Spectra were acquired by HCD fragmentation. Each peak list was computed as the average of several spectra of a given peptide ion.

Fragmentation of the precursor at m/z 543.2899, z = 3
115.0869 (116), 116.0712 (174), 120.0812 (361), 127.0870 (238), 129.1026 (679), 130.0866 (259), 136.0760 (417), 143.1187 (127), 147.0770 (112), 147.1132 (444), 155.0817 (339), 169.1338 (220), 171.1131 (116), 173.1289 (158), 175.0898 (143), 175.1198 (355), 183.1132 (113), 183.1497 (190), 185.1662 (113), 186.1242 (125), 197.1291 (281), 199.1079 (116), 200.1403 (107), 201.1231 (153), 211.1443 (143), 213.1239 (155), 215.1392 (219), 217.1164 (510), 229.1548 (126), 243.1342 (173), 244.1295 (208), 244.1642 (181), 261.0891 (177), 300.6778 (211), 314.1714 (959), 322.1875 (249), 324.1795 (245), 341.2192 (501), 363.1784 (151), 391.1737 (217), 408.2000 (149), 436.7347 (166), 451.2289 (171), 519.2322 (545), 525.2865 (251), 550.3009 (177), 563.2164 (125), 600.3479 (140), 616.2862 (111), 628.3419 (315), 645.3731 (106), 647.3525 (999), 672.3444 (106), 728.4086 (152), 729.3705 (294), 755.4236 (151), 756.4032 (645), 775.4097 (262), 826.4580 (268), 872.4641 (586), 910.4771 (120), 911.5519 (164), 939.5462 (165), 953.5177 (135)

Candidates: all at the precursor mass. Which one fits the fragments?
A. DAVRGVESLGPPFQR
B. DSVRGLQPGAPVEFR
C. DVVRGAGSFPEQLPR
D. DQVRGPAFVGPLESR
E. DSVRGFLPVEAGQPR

It is B, DSVRGLQPGAPVEFR.

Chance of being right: 99%
Matched peaks: 120.08 = immonium F, 175.12 = y1, 217.12 = y3-H2O++, 322.19 = y2, 324.18 = y5++, 436.73 = y8++, 451.23 = y3, 550.30 = y4, 600.35 = a6, 628.34 = b6, 647.35 = y5, 728.41 = a7, 756.40 = b7, 775.41 = y7, 872.46 = y8, 910.48 = b9